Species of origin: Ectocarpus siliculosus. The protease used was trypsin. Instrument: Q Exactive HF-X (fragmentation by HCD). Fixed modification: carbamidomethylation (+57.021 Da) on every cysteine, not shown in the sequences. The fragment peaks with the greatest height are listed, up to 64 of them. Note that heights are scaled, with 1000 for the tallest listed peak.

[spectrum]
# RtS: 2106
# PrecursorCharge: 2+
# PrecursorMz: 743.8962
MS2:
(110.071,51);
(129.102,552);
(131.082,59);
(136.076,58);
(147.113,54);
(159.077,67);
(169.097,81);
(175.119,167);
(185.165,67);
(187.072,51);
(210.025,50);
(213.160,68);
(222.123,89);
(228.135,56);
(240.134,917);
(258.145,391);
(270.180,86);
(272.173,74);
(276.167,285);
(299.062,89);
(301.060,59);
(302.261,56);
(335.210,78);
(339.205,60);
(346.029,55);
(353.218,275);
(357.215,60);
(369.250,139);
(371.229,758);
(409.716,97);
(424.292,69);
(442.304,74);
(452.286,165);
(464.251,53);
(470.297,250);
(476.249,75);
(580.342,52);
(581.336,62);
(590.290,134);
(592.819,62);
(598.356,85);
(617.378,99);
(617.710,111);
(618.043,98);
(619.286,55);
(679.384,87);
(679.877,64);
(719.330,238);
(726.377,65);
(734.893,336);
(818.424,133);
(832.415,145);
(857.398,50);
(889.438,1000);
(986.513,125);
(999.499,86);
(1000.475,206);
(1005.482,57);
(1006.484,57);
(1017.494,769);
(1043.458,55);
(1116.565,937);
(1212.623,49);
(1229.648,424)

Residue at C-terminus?
Arginine, written R.

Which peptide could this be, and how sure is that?
EKIVQGIENAETR (prob. 0.99)

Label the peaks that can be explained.
ion	m/z
y1	175.119
int. IV-CO	185.165
int. IV	213.160
int. VQ	228.135
b2-H2O	240.134
b2	258.145
y2	276.167
b3-H2O	353.218
b3	371.229
a4	442.304
b4-H2O	452.286
b4	470.297
y4	476.249
b5-H2O	580.342
y5	590.290
b5	598.356
y6	719.330
precursor-H2O 2+	734.893
y7	832.415
y8	889.438
y9-NH3	1000.475
y9	1017.494
y10	1116.565
y11-NH3	1212.623
y11	1229.648

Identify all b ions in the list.
b2, b3, b4 and b5.